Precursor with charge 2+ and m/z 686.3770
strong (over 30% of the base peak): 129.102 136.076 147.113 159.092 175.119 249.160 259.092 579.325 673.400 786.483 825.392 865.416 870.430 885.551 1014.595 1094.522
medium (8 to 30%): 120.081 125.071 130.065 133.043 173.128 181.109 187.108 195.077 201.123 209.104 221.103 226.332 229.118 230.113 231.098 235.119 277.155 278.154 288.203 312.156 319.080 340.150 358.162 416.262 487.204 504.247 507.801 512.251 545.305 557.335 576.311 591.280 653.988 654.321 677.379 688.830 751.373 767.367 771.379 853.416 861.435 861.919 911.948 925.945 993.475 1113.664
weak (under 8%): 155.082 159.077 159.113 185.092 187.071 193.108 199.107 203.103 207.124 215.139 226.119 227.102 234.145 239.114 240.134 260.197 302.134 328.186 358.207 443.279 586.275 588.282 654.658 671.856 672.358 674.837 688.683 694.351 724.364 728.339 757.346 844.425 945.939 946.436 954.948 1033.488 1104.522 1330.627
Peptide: EEVEVLKEQIR
Certainty: firm, 99%
Mods: none
Precursor mass error: -0.8 ppm
Bonds covered: 9 of 10
Peak labels: y6 786.48 | y5 673.40 | y1 175.12 | b2 259.09 | y7 885.55 | y8 1014.60 | a2 231.10 | y4 545.31 | precursor-H2O++ 677.38 | y9 1113.66 | b3-H2O 340.15 | y3 416.26 | y9++ 557.34 | b4 487.20 | b3 358.16 | y2 288.20 | y8++ 507.80 | int VEV 328.19 | b5 586.28 | y7++ 443.28

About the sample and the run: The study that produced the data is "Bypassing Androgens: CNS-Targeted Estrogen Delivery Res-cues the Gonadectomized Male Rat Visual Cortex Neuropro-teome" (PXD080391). The sample material stems from Rattus norvegicus. Visual cortex homogenized in 8 M urea, reduced, alkylated, trypsin digested, C18 cleanup; nanoLC on PepMap Neo C18 with Orbitrap Exploris 480, positive mode, DDA (90 min gradient) and DIA (60 min, variable 8 m/z windows). Recorded for this sample: strain: Brown Norway; material: visual cortex; treatment: orchiectomy. Protease: trypsin. MS used: Orbitrap Exploris 480.